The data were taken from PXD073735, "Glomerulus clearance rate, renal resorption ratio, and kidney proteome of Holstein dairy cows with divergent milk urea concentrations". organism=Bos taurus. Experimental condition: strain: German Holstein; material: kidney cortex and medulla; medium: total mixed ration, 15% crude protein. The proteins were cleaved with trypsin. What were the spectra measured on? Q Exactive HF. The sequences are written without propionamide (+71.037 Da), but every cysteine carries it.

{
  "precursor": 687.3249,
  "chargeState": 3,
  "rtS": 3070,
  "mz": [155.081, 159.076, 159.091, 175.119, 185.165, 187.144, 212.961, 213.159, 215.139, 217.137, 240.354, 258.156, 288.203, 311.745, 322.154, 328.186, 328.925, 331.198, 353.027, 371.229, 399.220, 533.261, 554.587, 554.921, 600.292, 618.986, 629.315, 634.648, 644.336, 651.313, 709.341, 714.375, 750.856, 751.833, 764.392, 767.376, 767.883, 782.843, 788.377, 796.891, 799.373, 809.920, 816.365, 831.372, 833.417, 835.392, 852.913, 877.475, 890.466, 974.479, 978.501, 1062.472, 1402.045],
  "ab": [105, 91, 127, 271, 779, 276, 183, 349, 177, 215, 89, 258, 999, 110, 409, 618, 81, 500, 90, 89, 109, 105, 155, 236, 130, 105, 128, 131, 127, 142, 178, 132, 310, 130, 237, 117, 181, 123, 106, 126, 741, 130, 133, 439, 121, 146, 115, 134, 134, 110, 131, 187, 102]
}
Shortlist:
* VLDAPGGGSMLVM[+15.9949]EHLDM[+15.9949]R | 0.90
Mods: oxidation on M13 and oxidation on M18
Elemental formula: C85H142N24O29S3
Mass error: -0.4 ppm
Explained intensity: 39%
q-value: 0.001
Taxon: Bos taurus
Observed mass: 2058.953 Da
Interpreted peaks: 175.12: y1+; 185.17: a2+; 213.16: b2+; 258.16: y2-CH4SO+; 322.15: y2+; 328.19: b3+; 371.23: a4+; 399.22: b4+; 782.84: y14++; 799.37: y15-CH4SO++; 816.37: y6+; 831.37: y15++; 1062.47: y8+